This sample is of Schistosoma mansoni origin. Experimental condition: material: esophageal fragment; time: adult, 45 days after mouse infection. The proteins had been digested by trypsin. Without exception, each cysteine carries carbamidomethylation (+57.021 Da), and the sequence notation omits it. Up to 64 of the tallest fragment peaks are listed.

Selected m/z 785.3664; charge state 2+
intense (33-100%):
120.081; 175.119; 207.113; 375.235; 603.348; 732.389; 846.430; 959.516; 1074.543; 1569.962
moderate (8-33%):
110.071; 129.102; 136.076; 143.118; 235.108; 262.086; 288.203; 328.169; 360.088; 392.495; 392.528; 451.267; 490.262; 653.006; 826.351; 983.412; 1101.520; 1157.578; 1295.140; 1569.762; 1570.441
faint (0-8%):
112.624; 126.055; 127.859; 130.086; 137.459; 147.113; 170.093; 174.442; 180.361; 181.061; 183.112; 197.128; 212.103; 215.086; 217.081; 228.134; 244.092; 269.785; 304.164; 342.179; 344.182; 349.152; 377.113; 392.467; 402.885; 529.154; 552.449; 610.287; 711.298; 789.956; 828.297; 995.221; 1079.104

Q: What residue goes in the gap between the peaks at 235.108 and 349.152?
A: With a residue mass of 114.043, asparagine (N) matches the gap of 114.044.

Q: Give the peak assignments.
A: 120.08 is immonium F | 175.12 is y1 | 207.11 is a2 | 228.13 is LN internal | 235.11 is b2 | 244.09 is NE internal | 262.09 is NM[Oxidation] internal | 288.20 is y2 | 349.15 is b3 | 375.24 is y3 | 377.11 is NM[Oxidation]D internal | 490.26 is y4 | 603.35 is y5 | 732.39 is y6 | 846.43 is y7 | 959.52 is y8 | 1074.54 is y9 | 1157.58 is y10-CH4SO

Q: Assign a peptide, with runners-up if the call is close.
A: SFNM[Oxidation]DLNELDSIR
Conf.: secure

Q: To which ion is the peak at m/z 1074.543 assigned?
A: The ion y9 gives the peak at m/z 1074.543; it corresponds to the last 9 residues (DLNELDSIR), charge 1+.

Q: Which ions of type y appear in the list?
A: y1, y2, y3, y4, y5, y6, y7, y8 and y9.

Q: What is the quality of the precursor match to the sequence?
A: The m/z should be 785.3643 in theory, so the error is +2.7 ppm.